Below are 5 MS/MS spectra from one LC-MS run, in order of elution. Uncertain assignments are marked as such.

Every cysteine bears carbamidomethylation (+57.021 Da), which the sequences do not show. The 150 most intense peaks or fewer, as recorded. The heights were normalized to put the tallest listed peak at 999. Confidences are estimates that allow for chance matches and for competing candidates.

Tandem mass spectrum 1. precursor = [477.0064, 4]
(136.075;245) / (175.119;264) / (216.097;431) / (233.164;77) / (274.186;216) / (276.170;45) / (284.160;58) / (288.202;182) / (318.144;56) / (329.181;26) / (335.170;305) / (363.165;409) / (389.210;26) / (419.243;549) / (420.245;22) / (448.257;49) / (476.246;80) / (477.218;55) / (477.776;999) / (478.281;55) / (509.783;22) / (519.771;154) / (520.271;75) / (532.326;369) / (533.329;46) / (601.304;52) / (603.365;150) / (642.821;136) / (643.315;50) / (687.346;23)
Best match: FKKPAHEEAYTALMLR (very strong, 99%)
Modified residues: none
Formula: C87H137N23O23S
Peak labels: 419.243 y3 | 532.326 y4 | 175.119 y1 | 136.075 imm Y | 288.202 y2 | 519.771 b9 2+ | 603.365 y5 | 642.821 b11-H2O 2+ | 520.271 b9 2+ isotope | 601.304 b10 2+ | 533.329 y4 isotope | 276.170 b2 | 687.346 b12 2+ | 420.245 y3 isotope

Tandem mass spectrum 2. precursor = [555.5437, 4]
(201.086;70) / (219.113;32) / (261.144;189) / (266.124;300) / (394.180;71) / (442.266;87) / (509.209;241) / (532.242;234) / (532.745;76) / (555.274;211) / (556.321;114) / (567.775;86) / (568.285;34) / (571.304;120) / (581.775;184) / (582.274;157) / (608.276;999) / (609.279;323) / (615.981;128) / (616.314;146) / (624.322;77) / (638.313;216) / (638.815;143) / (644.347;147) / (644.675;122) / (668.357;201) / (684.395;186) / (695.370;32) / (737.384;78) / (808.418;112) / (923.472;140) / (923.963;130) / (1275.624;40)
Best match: AGHQDVPKDDVIIEKAEIIE (strong, 90%)
Modified residues: none
Formula: C97H159N25O34
Peak labels: 608.276 b6 | 609.279 b6 isotope | 266.124 b3 | 509.209 b5 | 532.242 b10 2+ | 638.313 b12 2+ | 555.274 int. PKDDV | 668.357 int. PKDDVI | 261.144 y2 | 684.395 y6-H2O | 581.775 b11 2+ | 582.274 b11 2+ isotope | 616.314 b17 3+ isotope | 638.815 b12 2+ isotope | 923.472 b17 2+ | 615.981 b17 3+ | 442.266 int. IEKA | 532.745 b10 2+ isotope | 394.180 b4 | 201.086 int. AE | 1275.624 b12

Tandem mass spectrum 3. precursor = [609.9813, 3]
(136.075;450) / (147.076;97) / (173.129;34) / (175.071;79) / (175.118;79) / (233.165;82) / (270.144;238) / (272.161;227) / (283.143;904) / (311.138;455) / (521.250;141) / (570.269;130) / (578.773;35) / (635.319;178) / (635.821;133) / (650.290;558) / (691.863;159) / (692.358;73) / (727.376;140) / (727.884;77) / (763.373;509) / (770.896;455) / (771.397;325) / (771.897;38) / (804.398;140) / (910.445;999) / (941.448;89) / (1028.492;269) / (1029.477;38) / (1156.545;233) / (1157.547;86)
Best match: SSLSALIQSHSQWVER (very strong, 99%)
Modified residues: none
Formula: C79H126N24O26
Peak labels: 770.896 y13 2+ | 771.397 y13 2+ isotope | 1028.492 y8 | 270.144 b3-H2O | 1156.545 y9 | 272.161 int. LSA | 635.319 y10 2+ | 691.863 y11 2+ | 804.398 y6 | 727.376 y12 2+ | 635.821 y10 2+ isotope | 570.269 y9-NH3 2+ | 147.076 a2 | 941.448 y7 | 1157.547 y9 isotope | 175.071 b2 | 175.118 y1 | 727.884 y12 2+ isotope | 771.897 y13 2+ 2nd isotope | 578.773 y9 2+

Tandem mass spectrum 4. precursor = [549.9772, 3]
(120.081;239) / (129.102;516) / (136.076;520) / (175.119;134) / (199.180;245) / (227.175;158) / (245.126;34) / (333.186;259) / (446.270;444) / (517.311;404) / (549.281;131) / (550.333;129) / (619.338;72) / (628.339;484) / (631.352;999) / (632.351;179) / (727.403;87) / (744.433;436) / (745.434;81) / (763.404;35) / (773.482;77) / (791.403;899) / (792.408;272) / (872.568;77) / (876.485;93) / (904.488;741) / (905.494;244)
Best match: SRELAAYLLNALASR (very strong, 99%)
Modified residues: none
Formula: C72H122N22O22
Peak labels: 631.352 y6 | 791.403 b7 | 904.488 b8 | 136.076 imm Y | 628.339 b6 | 446.270 y4 | 744.433 y7 | 517.311 y5 | 792.408 b7 isotope | 333.186 y3 | 199.180 int. LL-CO | 905.494 b8 isotope | 632.351 y6 isotope | 227.175 int. LL | 175.119 y1 | 727.403 y7-NH3 | 745.434 y7 isotope | 763.404 a7 | 245.126 y2-NH3

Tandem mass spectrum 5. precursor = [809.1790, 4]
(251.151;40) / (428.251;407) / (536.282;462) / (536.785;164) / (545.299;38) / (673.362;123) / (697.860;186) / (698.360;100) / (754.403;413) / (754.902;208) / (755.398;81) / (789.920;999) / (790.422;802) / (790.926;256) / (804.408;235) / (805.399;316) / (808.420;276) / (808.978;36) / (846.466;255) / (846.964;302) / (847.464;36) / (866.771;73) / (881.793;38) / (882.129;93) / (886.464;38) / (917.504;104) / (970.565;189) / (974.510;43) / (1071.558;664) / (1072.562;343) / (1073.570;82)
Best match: LSAHDLRPAQFSALAIIEQTPGLMQADLAR (moderate, 75%); else LSAHDLRPAQFSALAIIDQNPGLMQADLAR isolated at M+1 (very weak, 15%)
More than one sequence is compatible with the scan.
Peak labels for the leading candidate: 789.920 b15 2+ | 790.422 b15 2+ isotope | 1071.558 y10 | 536.282 y10 2+ | 754.403 b14 2+ | 1072.562 y10 isotope | 846.964 b16 2+ isotope | 790.926 b15 2+ 2nd isotope | 846.466 b16 2+ | 804.408 y7 | 754.902 b14 2+ isotope | 697.860 b13 2+ | 536.785 y10 2+ isotope | 673.362 y6 | 698.360 b13 2+ isotope | 1073.570 y10 2nd isotope | 755.398 b14 2+ 2nd isotope | 974.510 y9 | 545.299 y5 | 847.464 b16 2+ 2nd isotope

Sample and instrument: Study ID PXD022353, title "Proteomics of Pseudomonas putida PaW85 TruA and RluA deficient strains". The analysed material came from Pseudomonas putida KT2440. Recorded for this sample: strain: PaW85 (KT2440 isogenic); material: whole cells; genotype: rluA deletion; medium: M9 glucose + casamino acids; time: mid-log phase. Digestion of the proteins employed trypsin. The instrument in this experiment was LTQ Orbitrap XL.